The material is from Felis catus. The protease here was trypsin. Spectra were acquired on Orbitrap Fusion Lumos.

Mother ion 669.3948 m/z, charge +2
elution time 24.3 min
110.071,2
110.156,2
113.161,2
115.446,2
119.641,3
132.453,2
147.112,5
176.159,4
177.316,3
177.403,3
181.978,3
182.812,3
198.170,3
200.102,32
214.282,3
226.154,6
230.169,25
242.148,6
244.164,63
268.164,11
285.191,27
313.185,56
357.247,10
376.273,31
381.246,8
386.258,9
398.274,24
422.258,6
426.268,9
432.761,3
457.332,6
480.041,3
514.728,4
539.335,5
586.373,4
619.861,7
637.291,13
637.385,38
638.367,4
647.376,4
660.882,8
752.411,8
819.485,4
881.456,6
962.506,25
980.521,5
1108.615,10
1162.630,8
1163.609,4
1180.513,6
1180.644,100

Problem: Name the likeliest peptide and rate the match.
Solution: {"VK[TMT6plex]ENFDK[TMT6plex]": "98%"}

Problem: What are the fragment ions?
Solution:
376.273	y1
638.367	y3
752.411	y4
881.456	y5
619.861	y6++
457.332	b2
586.373	b3
962.506	b6
660.882	prec-NH3++
230.169	intact tag